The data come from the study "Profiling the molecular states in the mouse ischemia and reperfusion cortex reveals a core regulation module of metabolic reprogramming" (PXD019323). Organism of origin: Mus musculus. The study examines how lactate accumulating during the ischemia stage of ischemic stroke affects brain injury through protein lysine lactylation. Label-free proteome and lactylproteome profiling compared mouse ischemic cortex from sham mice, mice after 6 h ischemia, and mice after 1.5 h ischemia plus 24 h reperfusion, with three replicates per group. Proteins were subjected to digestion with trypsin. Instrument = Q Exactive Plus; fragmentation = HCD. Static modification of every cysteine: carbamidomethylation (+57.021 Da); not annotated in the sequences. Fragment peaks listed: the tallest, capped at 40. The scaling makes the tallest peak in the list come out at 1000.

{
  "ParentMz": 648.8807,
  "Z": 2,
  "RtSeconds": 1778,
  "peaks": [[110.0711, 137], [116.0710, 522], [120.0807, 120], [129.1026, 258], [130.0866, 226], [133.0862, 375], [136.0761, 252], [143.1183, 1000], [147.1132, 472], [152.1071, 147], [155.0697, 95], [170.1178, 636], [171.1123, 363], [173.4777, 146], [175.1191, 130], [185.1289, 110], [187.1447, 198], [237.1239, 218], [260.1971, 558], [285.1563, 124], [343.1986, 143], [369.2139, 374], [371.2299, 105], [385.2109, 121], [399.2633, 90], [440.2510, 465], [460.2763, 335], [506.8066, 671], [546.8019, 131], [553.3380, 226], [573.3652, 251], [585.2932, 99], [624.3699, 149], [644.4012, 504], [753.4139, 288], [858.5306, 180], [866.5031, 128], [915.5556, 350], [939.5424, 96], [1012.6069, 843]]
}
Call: GLNPGK(+86.04)AIAEIK - very likely, 90%
Modifications: hydroxyisobutyrylation on K6; Molecular formula: C58H101N15O18; Monoisotopic mass: 1295.7449 Da; Cleavages seen: 9 of 11; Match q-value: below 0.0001; Residues the ladder does not order: G1-L2, A9-E10
Marked peaks:
y1-H2O 129.1026
y1-NH3 130.0866
a2 143.1183
y1 147.1132
b2 171.1123
int. AI 185.1289
y2 260.1971
b3 285.1563
int. GK(+86.04)A 343.1986
int. PGK(+86.04) 369.2139
y3-H2O 371.2299
int. AIAE 385.2109
int. K(+86.04)AI 399.2633
int. PGK(+86.04)A 440.2510
y4 460.2763
y9^2+ 506.8066
int. PGK(+86.04)AI 553.3380
y5 573.3652
int. PGK(+86.04)AIA 624.3699
y6 644.4012
y7 858.5306
y8 915.5556
y9 1012.6069